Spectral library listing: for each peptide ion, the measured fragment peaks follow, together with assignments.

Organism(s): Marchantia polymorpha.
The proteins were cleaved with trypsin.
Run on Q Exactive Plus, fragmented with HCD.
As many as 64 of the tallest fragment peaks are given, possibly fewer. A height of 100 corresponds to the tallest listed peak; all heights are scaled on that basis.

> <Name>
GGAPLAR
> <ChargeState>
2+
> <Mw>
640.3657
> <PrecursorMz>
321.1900
228.650:100 y4^2;456.292:84 y4;359.240:36 y3;141.066:26;246.156:19 y2;
175.119:16 y1;115.051:14 b2;183.149:13 int. PL-CO;186.087:12 b3;211.144:6 int. PL;
439.266:6 y4-NH3;527.331:5 y5;229.129:4 y2-NH3;264.168:4 y5^2;141.102:4 int. AP-CO;
136.076:3;282.181:3 int. APL;158.092:3 a3;342.213:2 y3-NH3;113.071:2;
147.113:2;438.281:2 y4-H2O;129.102:2;169.097:2 int. AP;130.086:2;
101.071:1 int. GA-CO;168.077:1 b3-H2O;364.202:1;363.197:1;129.066:1 int. GA;
186.124:1;312.183:1 p-H2O^2;116.071:1;359.193:1
Estimated probability: 99%